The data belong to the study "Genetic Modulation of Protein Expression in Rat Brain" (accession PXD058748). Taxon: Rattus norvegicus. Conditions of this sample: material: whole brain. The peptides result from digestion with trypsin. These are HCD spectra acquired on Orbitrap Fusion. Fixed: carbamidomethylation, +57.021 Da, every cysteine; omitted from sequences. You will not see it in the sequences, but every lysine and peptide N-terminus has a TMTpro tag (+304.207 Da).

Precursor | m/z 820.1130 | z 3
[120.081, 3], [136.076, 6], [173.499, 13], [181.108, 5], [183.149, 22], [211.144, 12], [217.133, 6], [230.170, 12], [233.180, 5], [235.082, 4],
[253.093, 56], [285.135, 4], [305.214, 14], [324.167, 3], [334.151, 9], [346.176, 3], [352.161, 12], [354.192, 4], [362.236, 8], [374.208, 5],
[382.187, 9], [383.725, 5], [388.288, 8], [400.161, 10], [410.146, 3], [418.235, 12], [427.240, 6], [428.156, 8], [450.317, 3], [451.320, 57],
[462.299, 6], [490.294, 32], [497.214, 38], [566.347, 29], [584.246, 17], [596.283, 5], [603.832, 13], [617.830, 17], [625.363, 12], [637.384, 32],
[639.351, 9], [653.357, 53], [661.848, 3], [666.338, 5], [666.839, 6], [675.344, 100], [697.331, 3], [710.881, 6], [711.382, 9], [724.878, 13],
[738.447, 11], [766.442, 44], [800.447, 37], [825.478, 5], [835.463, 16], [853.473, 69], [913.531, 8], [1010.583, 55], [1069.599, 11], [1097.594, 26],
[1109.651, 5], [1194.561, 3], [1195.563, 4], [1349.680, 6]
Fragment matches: 451.32 -> y1 +K, 566.35 -> y2 +D, 637.38 -> y3 +A, 800.45 -> y4 +Y, 913.53 -> y5 +I, 1010.58 -> y6 +P, 1109.65 -> y7 +V, 362.24 -> b1 +G, 490.29 -> b2 +Q, 653.36 -> b3 +Y, 766.44 -> b4 +I, 853.47 -> b5 +S, 1097.59 -> b7 +PF, 617.83 -> b8^2 +H, 1349.68 -> b9 +D, 675.34 -> b9^2, 724.88 -> b10^2 +V, 603.83 -> y8-H2O^2, 835.46 -> b5-H2O, 666.34 -> b9-H2O^2, 462.30 -> a2, 625.36 -> a3, 738.45 -> a4, 825.48 -> a5, 1069.60 -> a7, 183.15 -> PI-CO internal, 211.14 -> PI internal, 253.09 -> HD internal, 285.14 -> FH internal, 352.16 -> HDV internal, 374.21 -> PIY internal, 382.19 -> PFH internal, 400.16 -> FHD internal, 497.21 -> PFHD internal, 596.28 -> PFHDV internal, 120.08 -> imm. F, 136.08 -> imm. Y, 305.21 -> intact tag, 666.84 -> b9-H2O^2 13C
Suggested sequence: GQYISPFHDVPIYADK [99%]
Modified residues: only the fixed ones; Molecular formula: C103[13C]14H174N22[15N]4O31; Monoisotopic mass: 2457.3189 Da; Matched intensity: 84%; Cleavages seen: 14 of 15; Protein match: inorganic diphosphatase (Ppa1, Q499R7); Position in protein: 68-83; Neutral mass: 2457.317 Da; Residues the ladder does not order: P6-F7